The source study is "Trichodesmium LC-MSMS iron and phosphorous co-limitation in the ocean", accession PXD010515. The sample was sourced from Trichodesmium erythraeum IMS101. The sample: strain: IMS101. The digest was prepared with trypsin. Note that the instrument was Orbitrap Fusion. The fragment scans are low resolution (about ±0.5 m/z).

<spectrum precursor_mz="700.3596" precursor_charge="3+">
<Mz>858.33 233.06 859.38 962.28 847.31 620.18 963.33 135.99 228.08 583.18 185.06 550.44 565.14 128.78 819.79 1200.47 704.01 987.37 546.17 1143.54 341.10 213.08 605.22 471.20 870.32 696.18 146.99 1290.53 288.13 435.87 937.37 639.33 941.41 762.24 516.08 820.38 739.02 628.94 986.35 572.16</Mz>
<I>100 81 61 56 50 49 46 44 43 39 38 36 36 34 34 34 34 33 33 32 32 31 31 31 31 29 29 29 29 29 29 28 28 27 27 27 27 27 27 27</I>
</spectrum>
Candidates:
* LFSSGLHTLGEVPNEEELK - 90%
PTMs: none; Monoisotopic mass: 2098.0582 Da; Matched intensity: 28%; Backbone bonds with an ion: 5 of 18; From protein: magnesium chelatase (Tery_0866, Q117Q2); Protein's organism: Trichodesmium erythraeum; Observed mass: 2098.057 Da
Matched peaks: y1 146.99, y7 858.33, y10 1143.54, y11^2+ 628.94, b6 605.22, y13-H2O^2+ 739.02, a2 233.06, y10^2+ or b11^2+ 572.16, y7 iso1 859.38